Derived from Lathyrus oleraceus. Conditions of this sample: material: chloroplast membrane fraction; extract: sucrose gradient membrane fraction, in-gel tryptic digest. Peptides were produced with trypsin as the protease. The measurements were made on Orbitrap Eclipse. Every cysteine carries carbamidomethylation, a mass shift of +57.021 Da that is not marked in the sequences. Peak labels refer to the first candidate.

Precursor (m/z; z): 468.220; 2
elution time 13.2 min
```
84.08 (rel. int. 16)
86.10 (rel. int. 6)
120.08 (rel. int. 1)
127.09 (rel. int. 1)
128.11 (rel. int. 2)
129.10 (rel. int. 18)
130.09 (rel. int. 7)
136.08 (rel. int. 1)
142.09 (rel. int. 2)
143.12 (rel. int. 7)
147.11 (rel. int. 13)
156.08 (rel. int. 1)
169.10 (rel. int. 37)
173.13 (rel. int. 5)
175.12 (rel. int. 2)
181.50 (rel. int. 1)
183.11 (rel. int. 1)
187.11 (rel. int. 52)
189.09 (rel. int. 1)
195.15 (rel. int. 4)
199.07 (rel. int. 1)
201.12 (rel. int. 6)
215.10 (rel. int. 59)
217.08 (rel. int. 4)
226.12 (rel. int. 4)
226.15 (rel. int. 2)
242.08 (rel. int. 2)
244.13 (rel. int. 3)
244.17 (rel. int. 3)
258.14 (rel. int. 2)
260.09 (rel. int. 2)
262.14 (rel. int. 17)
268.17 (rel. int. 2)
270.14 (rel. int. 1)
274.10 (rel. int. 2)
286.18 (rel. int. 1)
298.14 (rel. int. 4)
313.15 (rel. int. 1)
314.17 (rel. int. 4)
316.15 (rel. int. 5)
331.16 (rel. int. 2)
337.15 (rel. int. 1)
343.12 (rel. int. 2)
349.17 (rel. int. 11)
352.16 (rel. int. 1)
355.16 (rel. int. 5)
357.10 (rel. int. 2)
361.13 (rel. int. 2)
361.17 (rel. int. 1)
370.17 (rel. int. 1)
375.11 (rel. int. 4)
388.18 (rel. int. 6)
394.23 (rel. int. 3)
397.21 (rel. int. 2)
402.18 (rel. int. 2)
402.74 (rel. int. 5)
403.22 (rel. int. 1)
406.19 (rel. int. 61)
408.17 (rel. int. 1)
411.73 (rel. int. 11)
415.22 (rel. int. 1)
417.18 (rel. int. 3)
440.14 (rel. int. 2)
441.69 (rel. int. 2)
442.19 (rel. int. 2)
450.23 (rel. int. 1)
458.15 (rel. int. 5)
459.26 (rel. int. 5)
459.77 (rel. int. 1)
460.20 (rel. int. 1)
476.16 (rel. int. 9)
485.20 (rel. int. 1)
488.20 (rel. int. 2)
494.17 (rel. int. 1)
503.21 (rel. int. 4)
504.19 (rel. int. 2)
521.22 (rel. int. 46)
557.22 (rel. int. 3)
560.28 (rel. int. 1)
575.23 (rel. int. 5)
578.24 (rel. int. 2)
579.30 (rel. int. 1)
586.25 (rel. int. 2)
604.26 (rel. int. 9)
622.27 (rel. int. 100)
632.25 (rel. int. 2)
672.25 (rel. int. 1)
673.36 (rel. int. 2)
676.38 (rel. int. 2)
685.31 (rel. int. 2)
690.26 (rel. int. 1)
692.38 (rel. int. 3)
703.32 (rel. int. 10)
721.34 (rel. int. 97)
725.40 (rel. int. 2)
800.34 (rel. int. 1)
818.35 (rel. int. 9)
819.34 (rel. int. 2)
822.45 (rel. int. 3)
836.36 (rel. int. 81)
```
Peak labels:
147.11 → y1
262.14 → y2
349.17 → y3
406.19 → y4
521.22 → y5
622.27 → y6
721.34 → y7
361.17 → y7²⁺
836.36 → y8
215.10 → b2
314.17 → b3
415.22 → b4
129.10 → y1-H2O
130.09 → y1-NH3
244.13 → y2-H2O
331.16 → y3-H2O
388.18 → y4-H2O
503.21 → y5-H2O
504.19 → y5-NH3
604.26 → y6-H2O
703.32 → y7-H2O
352.16 → y7-H2O²⁺
818.35 → y8-H2O
819.34 → y8-NH3
397.21 → b4-H2O
187.11 → a2
286.18 → a3
173.13 → internal-VT-CO
183.11 → internal-VT-H2O
189.09 → internal-TD-CO
199.07 → internal-TD-H2O
201.12 → internal-VT
217.08 → internal-TD
242.08 → internal-DGS-H2O
260.09 → internal-DGS
274.10 → internal-TDG
298.14 → internal-DVT-H2O
316.15 → internal-DVT
375.11 → internal-DGSD
84.08 → imm(K-NH3)
Match: VDVTDGSDK
Est. probability: 99%
Modified residues: none
Elemental formula: C37H62N10O18
Protein match: NAD(P)-binding domain-containing protein (KIW84_041239, A0A9D4X7J3)
Taxon: Pisum sativum
Residues the ladder does not order: none